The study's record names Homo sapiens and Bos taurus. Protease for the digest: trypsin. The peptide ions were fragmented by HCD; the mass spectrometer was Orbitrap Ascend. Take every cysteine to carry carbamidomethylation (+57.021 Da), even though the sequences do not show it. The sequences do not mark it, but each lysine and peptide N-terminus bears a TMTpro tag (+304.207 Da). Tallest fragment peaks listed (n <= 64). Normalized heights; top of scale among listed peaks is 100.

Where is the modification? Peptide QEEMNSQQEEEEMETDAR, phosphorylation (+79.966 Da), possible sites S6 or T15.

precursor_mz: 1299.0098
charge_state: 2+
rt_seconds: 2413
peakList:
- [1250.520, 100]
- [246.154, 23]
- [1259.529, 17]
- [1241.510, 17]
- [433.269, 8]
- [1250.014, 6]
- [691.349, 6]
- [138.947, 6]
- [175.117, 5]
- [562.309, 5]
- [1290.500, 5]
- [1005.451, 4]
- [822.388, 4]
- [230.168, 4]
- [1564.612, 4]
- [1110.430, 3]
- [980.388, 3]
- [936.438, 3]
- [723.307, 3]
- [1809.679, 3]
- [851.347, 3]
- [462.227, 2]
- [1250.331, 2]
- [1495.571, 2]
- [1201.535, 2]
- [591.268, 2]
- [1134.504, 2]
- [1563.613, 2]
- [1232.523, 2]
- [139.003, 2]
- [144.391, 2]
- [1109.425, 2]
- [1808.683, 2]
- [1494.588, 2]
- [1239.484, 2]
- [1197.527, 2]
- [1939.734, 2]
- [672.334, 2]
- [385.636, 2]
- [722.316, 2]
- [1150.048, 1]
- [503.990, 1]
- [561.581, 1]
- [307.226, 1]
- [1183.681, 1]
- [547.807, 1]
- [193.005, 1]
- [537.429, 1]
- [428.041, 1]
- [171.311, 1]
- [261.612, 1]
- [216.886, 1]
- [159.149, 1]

The modification resides on S6; written in full, QEEMNS[Phospho]QQEEEEMETDAR. With the modification on S6 there is a fit to y4 at 462.227, y7 at 851.347 and y8 at 980.388; with it on T15 there is not.

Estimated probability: 99%
Marked peaks: 175.117 y1; 246.154 y2; 433.269 b1; 462.227 y4; 562.309 b2; 591.268 y5; 691.349 b3; 722.316 y6; 822.388 b4; 851.347 y7; 936.438 b5; 980.388 y8; 1005.451 b6-H3PO4; 1109.425 y9; 1250.014 prec-H3PO4^2; 1290.500 prec-NH3^2; 1494.588 y12; 1563.613 y13-H3PO4; 1564.612 y13-H3PO4 13C; 1808.683 y15-H3PO4; 1809.679 y15-H3PO4 13C